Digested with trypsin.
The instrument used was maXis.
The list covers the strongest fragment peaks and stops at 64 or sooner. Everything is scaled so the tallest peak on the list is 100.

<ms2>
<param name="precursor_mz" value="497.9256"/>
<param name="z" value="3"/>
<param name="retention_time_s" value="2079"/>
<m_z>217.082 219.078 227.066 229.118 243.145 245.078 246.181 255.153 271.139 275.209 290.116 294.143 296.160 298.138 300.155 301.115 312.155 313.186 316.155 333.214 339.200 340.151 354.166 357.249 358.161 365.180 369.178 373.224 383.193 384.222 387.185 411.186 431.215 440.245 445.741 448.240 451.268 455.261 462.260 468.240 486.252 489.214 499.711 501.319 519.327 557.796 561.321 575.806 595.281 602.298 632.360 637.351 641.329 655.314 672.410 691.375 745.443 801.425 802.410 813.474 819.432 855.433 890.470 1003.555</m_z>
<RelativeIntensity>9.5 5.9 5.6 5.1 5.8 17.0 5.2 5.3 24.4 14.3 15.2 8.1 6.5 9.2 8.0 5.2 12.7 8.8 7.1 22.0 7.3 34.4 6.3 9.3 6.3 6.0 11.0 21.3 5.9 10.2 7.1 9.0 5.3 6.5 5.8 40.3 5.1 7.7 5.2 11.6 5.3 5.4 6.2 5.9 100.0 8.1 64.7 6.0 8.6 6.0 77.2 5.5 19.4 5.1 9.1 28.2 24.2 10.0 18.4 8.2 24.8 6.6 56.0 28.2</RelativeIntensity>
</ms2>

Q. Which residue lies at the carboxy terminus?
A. Lysine (K).

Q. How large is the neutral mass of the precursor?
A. 1490.755 Da, calculated as (m/z − 1.00728) × 3.

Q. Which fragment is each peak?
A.
b(2) 219.078
AAQ internal 271.139
y(2) 275.209
b(3) 290.116
QGD internal 301.115
AQL internal 313.186
PFK internal 373.224
AAQL internal 384.222
y(8) 2+ 445.741
b(5) 489.214
y(4)-H2O 501.319
y(4) 519.327
y(10)-NH3 2+ 557.796
b(6) 602.298
y(12) 2+ 637.351
b(7)-H2O 655.314
y(6) 691.375
y(7)-H2O 801.425
y(7)-NH3 802.410
y(7) 819.432
y(8) 890.470
y(9) 1003.555

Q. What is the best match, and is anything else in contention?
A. SMAAQLAQGDPFKK, probability 99%

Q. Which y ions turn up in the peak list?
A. y2, y4, y6, y7, y8, y9 and y12.

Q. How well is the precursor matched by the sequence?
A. Against the calculated m/z of 497.9257, the error is -0.1 ppm.

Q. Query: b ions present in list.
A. b2, b3, b5 and b6.

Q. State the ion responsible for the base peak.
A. The peak at m/z 519.327 comes from y(4), that is, the last 4 residues (PFKK), charge 1+.